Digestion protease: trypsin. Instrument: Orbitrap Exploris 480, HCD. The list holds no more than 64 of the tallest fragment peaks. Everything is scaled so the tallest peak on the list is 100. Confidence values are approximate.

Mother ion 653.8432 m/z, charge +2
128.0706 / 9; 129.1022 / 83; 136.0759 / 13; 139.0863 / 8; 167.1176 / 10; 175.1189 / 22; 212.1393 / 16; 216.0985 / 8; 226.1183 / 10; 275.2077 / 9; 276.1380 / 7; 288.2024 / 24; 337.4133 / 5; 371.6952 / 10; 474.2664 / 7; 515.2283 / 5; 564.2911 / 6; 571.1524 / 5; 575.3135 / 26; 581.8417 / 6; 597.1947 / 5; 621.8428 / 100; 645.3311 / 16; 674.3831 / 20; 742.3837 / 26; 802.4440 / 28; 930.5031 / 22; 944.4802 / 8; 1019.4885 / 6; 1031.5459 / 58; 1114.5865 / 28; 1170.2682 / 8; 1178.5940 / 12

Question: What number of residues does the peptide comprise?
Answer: 11 residues.

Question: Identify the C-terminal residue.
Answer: R, arginine.

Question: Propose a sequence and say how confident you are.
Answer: KM(+15.99)TQQVTGELR
Posterior probability: 99%

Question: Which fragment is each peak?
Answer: 621.8428: precursor-CH4SO++; 1031.5459: y(9)+; 802.4440: y(7)+; 1114.5865: y(10)-CH4SO+; 575.3135: y(5)+; 288.2024: y(2)+; 930.5031: y(8)+; 175.1189: y(1)+; 674.3831: y(6)+; 645.3311: precursor-NH3++; 212.1393: b(2)-CH4SO+; 1178.5940: y(10)+; 474.2664: y(4)+; 276.1380: b(2)+; 1019.4885: b(9)+

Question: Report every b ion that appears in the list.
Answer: b2 and b9.

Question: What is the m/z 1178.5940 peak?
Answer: The annotation at m/z 1178.5940 is y(10)+, which stands for the last 10 residues (MTQQVTGELR), charge 1+.